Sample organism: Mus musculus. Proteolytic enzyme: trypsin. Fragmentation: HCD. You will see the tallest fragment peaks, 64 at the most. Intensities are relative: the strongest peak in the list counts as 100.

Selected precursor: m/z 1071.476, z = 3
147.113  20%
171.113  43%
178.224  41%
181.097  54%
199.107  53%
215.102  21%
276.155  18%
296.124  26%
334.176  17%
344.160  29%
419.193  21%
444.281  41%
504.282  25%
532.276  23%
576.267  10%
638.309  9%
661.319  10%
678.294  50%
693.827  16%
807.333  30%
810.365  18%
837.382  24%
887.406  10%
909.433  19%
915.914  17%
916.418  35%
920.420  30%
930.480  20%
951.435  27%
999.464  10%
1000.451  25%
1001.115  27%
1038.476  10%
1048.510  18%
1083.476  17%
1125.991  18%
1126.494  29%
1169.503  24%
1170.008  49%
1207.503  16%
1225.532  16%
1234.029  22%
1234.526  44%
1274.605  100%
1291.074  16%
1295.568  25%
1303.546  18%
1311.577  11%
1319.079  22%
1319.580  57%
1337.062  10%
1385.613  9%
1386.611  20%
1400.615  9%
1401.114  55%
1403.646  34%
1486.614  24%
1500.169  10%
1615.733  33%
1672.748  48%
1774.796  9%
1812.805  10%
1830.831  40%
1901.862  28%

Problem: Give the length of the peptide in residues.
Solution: It contains 30 residues.

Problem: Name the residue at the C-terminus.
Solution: The residue is lysine (K).

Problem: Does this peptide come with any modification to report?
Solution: Yes. Present: methylthio (MMTS) blocking on C11.

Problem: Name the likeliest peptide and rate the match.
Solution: VDPTYGLESSC(+45.99)IAGTGPDEPEKLEGSEEEK - 99%

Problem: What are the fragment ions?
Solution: 147.113: y1; 276.155: y2; 678.294: y6; 807.333: y7; 920.420: y8; 1048.510: y9; 1274.605: y11; 1403.646: y12; 1615.733: y14; 1672.748: y15; 887.406: y16++; 1830.831: y17; 915.914: y17++; 1901.862: y18; 951.435: y18++; 1125.991: y21++; 1169.503: y22++; 1234.029: y23++; 1319.079: y25++; 1400.615: y26++; 215.102: b2; 576.267: b5; 1386.611: y12-NH3; 1812.805: y17-H2O; 999.464: y19-NH3++; 171.113: internal GL; 181.097: internal PT-H2O; 199.107: internal PT; 334.176: internal YGL; 419.193: internal PTYG; 532.276: internal PTYGL; 661.319: internal PTYGLE; 916.418: y17++ isotope; 1126.494: y21++ isotope; 1170.008: y22++ isotope; 1234.526: y23++ isotope; 1319.580: y25++ isotope

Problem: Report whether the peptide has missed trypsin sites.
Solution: 1 (after K22).

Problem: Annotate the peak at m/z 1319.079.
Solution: The peak at m/z 1319.079 is assigned to y25++, which represents the last 25 residues (GLESSCIAGTGPDEPEKLEGSEEEK), charge 2+.